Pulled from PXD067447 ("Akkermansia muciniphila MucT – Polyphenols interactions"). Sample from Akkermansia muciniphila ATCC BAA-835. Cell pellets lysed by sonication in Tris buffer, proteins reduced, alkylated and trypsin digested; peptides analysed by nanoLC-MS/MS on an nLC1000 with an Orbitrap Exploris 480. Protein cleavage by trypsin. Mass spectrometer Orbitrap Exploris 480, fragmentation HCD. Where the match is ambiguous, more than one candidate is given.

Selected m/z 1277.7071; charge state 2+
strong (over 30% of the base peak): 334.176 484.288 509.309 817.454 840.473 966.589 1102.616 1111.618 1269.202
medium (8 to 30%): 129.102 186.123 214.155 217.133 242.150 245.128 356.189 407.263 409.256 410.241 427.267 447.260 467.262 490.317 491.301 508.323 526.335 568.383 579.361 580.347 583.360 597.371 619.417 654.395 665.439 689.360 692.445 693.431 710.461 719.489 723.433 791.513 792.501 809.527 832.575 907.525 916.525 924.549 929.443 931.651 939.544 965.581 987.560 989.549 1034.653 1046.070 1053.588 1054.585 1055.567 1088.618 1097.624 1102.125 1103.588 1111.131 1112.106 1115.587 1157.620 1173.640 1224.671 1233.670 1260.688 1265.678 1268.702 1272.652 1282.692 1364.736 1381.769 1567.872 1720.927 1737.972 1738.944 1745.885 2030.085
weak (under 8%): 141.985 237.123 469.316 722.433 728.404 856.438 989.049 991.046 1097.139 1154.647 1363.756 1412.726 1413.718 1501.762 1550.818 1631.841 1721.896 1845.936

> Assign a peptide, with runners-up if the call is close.
QLGKVALVDETQVWAVKQNLPFA
Match confidence: confident, 99%
Could also be: none

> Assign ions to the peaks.
y2 237.123
y3 334.176
y4 447.260
y6 689.360
y7 817.454
y8 916.525
y9 987.560
y10 1173.640
y15 1745.885
b2 242.150
b4 427.267
b5 526.335
b6 597.371
b7 710.461
b8 809.527
b9 924.549
b10 1053.588
b11 1154.647
b12 1282.692
b13 1381.769
b16 1737.972
b19^2 1054.585
b20^2 1111.131
y19-H2O^2 1055.567
b4-H2O 409.256
b4-NH3 410.241
b5-H2O 508.323
b5-NH3 509.309
b6-H2O 579.361
b6-NH3 580.347
b7-H2O 692.445
b7-NH3 693.431
b8-H2O 791.513
b8-NH3 792.501
b9-NH3 907.525
b12-NH3 1265.678
b13-H2O 1363.756
b13-NH3 1364.736
b14-NH3 1550.818
b16-NH3 1720.927
b18-NH3^2 989.049
b19-NH3^2 1046.070
b20-H2O^2 1102.125
b20-NH3^2 1102.616
b22-NH3^2 1224.671
a2 214.155
precursor-H2O^2 1268.702
precursor-NH3^2 1269.202
int. GK 186.123
int. PF-CO 217.133
int. PF 245.128
int. KQNL 484.288
b18-NH3^2 isotope 989.549

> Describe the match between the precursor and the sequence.
Taking 1277.7050 as the calculated m/z, the error equals +1.6 ppm.

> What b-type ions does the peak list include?
b2, b4, b5, b6, b7, b8, b9, b10, b11, b12, b13, b16, b19 and b20.

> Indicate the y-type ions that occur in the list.
y2, y3, y4, y6, y7, y8, y9, y10 and y15.

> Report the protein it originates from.
Large ribosomal subunit protein bL35 (rpmI, B2ULJ0), residues 47 to 69.